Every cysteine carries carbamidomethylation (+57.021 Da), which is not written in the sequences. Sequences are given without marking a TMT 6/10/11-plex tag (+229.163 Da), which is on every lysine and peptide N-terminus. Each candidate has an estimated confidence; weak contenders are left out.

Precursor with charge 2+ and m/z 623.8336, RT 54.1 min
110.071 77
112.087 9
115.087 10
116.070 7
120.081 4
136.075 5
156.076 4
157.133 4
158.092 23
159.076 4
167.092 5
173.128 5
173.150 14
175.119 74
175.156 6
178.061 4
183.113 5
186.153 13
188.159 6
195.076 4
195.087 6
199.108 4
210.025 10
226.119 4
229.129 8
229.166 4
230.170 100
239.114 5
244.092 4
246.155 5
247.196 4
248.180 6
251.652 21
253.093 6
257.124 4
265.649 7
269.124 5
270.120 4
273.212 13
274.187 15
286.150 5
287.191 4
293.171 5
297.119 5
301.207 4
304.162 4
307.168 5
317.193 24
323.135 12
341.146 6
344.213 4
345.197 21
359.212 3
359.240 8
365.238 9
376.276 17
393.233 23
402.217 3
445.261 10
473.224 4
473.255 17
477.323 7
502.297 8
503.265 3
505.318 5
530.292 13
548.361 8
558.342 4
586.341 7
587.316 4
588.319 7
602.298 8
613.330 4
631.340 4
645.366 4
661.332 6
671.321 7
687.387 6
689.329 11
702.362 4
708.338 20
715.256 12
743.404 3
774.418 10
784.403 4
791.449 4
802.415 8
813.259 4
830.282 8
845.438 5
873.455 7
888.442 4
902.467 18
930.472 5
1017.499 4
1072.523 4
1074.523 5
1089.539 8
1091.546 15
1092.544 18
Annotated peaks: 175.119 y1 +R | 645.366 y6 | 774.418 y7 +E | 902.467 y9 +GA | 345.197 b1 +D | 402.217 b2 +G | 473.255 b3 +A | 602.298 b4 +E | 689.329 b5 +S | 802.415 b6 +L | 873.455 b7 +A | 158.092 y1-17 | 286.150 y2-17 | 671.321 b5-18 | 784.403 b6-18 | 445.261 a3 | 661.332 a5 | 112.087 Imm-R-17 | 230.170 tag ion
Candidate sequences: {"DGAESLAAQR": "firm"}
Modified residues: only the fixed ones
Formula: C48[13C]4H88N15[15N]O19
Monoisotopic mass: 1245.6516 Da
Error: +0.8 ppm
Intensity explained: 35%
Cleavages seen: 8 of 9
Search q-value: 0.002
Organism: Homo sapiens
Measured neutral mass: 1245.653 Da

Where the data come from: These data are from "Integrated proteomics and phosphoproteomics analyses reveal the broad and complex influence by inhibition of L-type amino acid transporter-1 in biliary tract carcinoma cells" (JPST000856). Species sampled: Homo sapiens. Four biliary tract cancer cell lines were treated with the LAT1-specific inhibitor JPH203 to examine changes in protein expression and phosphorylation signalling. Treated and control samples of each cell line were labelled with tandem mass tags and analysed as whole proteome and as IMAC-enriched phosphoproteome, each labelled set split into several fractions. The sample: strain: KKU-055; material: biliary tract cancer cells; extract: whole proteome. Digest: trypsin. Acquisition instrument: Q Exactive.